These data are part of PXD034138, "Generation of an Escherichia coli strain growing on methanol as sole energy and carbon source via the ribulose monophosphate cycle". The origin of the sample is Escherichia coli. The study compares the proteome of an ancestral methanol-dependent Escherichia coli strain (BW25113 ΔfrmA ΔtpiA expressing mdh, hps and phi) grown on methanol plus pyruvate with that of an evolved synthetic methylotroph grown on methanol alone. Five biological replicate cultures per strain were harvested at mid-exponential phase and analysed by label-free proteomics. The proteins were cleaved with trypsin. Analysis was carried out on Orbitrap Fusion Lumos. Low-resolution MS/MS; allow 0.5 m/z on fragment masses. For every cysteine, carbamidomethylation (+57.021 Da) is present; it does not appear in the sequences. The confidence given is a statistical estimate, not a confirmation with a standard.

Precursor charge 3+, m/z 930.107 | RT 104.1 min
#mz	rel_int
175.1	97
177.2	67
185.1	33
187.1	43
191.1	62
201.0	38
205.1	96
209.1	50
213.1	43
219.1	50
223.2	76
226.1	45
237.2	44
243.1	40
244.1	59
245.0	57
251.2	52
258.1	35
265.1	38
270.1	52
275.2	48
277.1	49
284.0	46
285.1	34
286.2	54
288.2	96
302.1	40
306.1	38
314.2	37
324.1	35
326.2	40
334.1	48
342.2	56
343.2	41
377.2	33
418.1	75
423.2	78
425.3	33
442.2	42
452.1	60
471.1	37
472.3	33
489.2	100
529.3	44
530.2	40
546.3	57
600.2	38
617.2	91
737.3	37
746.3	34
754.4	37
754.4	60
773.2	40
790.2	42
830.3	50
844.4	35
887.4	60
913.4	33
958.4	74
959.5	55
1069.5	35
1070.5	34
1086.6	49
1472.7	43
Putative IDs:
#1 FGETYINRENFEAMQGFHAGWRK, probability 0.90
Modified residues: none; Formula: C126H178N36O35S; Share of listed intensity explained: 23%; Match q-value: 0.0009; From protein: Lactaldehyde dehydrogenase (aldA, P25553); Organism: Escherichia coli; Observed mass: 2787.299 Da; Residues the ladder does not order: F1-G2, T4-Q15, G16-F17, W21-K23
Assigned peaks: 177.2 is a2, 205.1 is b2, 306.1 is a3, 334.1 is b3, 489.2 is y3, 546.3 is y4, 617.2 is y5, 754.4 is y6, 958.4 is y8, 959.5 is y8 M+1, 1086.6 is y9 or b18++